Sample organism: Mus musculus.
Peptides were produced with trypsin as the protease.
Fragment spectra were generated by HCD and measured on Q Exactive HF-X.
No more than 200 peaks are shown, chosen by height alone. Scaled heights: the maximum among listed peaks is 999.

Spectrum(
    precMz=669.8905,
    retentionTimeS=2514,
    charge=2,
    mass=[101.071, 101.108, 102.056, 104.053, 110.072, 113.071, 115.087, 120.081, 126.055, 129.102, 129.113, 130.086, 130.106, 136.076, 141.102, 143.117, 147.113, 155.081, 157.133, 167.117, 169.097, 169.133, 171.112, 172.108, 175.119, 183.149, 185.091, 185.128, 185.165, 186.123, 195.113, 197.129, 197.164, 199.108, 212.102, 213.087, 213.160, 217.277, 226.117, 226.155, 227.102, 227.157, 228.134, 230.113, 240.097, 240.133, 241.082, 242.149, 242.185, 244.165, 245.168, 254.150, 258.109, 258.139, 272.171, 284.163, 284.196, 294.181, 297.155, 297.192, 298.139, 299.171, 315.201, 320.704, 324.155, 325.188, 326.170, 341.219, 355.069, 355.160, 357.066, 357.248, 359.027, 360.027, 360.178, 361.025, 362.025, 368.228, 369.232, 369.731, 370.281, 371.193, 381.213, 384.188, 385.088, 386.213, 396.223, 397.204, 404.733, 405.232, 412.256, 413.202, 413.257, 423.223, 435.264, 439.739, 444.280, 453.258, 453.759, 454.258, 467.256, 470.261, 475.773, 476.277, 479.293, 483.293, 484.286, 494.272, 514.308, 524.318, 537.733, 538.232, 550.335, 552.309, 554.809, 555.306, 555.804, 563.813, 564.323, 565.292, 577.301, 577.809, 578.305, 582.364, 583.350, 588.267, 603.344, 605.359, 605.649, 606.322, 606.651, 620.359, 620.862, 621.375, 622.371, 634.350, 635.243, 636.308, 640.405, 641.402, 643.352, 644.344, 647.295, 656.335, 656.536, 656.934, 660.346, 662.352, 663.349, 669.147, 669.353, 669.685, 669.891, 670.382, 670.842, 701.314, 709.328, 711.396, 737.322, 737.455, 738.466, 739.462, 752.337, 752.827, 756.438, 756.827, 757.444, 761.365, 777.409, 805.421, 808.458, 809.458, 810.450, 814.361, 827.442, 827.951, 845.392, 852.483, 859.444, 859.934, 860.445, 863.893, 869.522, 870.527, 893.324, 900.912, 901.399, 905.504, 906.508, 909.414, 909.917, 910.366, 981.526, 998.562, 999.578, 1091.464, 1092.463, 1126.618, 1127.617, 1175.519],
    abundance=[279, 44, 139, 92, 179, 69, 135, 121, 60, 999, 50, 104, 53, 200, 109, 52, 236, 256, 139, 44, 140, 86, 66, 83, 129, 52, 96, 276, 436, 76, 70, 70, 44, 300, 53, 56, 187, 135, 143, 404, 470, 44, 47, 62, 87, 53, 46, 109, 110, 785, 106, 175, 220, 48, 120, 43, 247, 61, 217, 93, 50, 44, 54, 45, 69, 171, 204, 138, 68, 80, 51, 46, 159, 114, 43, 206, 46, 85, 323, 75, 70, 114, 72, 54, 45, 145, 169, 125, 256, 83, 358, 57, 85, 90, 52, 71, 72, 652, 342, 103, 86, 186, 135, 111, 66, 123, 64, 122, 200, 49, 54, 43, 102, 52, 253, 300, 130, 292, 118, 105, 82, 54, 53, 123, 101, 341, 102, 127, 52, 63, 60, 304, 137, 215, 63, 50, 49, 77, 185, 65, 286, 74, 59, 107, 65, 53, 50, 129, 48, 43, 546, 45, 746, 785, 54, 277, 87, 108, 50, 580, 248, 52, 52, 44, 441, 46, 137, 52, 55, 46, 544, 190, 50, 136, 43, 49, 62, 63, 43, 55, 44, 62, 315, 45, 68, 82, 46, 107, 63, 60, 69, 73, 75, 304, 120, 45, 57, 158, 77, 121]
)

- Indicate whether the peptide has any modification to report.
  No, nothing to report.

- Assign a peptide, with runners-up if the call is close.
  VLQEILEKNPR
Confidence in the match: 99%

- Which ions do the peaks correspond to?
  Imm-Q	101.071
Imm-K	101.108
Imm-E	102.056
Imm-R	129.113
y1	175.119
a2	185.165
b2	213.160
y2	272.171
b3	341.219
internal LQE	371.193
y3	386.213
y7++	435.264
b4	470.261
y4	514.308
y9-H2O++	554.809
y9-NH3++	555.306
y9-NH3++ isotope	555.804
y9++	563.813
b5	583.350
y10++	620.359
y10++ isotope	620.862
y5	643.352
p++	669.891
y6	756.438
y6 isotope	757.444
y7-NH3	852.483
y7	869.522
y7 isotope	870.527
y8-NH3	981.526
y8	998.562
y9	1126.618
y9 isotope	1127.617
Probably co-isolated: QEQHEEEKAPEVSPAQPKPGVAAPPEVAPAPK, 5+, precursor 669.34. Ions: y1 147.113, y2 244.165, b2 258.109, y3 315.201, y4 412.256, y5 483.293, y6 582.364, y8 808.458, y9 905.504